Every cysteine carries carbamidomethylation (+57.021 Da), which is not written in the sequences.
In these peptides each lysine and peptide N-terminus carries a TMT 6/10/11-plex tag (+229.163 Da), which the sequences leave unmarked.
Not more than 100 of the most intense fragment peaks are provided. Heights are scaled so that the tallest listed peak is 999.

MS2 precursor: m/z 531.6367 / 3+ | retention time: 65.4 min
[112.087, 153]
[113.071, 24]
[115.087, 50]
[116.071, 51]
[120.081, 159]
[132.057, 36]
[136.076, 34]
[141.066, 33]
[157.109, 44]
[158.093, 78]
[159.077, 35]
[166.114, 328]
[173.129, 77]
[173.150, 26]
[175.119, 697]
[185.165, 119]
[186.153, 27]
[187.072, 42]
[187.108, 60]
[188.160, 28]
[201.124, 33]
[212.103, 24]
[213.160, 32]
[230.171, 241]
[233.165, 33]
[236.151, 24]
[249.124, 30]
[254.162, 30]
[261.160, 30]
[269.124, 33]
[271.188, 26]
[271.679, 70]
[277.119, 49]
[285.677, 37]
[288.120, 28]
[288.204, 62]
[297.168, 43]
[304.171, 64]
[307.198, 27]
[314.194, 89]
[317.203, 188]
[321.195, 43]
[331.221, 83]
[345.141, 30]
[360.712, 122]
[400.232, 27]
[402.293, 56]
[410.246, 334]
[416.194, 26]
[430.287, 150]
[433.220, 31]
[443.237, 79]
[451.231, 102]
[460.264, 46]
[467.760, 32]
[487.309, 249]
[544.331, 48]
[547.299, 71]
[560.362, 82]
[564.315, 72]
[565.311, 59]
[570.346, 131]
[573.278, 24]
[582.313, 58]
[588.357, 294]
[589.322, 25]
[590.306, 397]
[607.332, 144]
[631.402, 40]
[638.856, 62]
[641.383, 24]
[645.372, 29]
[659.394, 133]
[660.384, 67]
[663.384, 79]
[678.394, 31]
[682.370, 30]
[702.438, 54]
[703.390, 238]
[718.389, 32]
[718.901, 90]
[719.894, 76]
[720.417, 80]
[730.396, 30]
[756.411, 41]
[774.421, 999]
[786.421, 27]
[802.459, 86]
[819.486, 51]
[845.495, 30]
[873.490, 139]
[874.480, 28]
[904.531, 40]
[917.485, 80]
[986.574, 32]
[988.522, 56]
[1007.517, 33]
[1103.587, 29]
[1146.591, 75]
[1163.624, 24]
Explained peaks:
175.119  y1
331.221  y2
166.114  y2^2
460.264  y3
607.332  y4
304.171  y4^2
720.417  y5
360.712  y5^2
819.486  y6
410.246  y6^2
467.760  y7^2
1163.624  y10
582.313  y10^2
638.856  y11^2
317.203  b1
430.287  b2
487.309  b3
588.357  b4
659.394  b5
774.421  b6
873.490  b7
986.574  b8
157.109  y1-18
158.093  y1-17
314.194  y2-17
443.237  y3-17
589.322  y4-18
590.306  y4-17
703.390  y5-17
802.459  y6-17
917.485  y7-17
988.522  y8-17
1146.591  y10-17
570.346  b4-18
641.383  b5-18
756.411  b6-18
402.293  a2
560.362  a4
631.402  a5
845.495  a7
141.066  internal-GT-18
159.077  internal-GT
185.165  internal-VI-28
187.072  internal-AD
213.160  internal-VI
233.165  internal-IF-28
249.124  internal-FE-28
261.160  internal-IF
277.119  internal-FE
288.120  internal-TAD
345.141  internal-GTAD
433.220  internal-FER
112.087  imm(R-17)
120.081  imm(F)
230.171  intact tag
Ranking: {"SLGTADVIFERR": 0.99}
Modified residues: only the fixed ones
Chemical formula: C67[13C]4H118N19[15N]O21
Calculated mass: 1591.8885 Da
From protein: LD24793p (Ref1, Q9V3E7)
Taxon: Drosophila melanogaster
Neutral mass: 1591.888 Da

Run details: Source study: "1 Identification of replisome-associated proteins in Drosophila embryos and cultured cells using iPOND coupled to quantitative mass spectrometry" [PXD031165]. Sample source (organism): Drosophila melanogaster. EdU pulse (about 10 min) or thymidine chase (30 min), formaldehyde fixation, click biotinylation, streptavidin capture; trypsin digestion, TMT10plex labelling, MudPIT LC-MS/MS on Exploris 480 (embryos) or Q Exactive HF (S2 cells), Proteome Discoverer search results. Recorded for this sample: extract: iPOND streptavidin pull-down of EdU-labelled nascent chromatin; multiplexed conditions: EdU pulse and thymidine chase replicates. Protein cleavage by trypsin. Peptides were fragmented with HCD.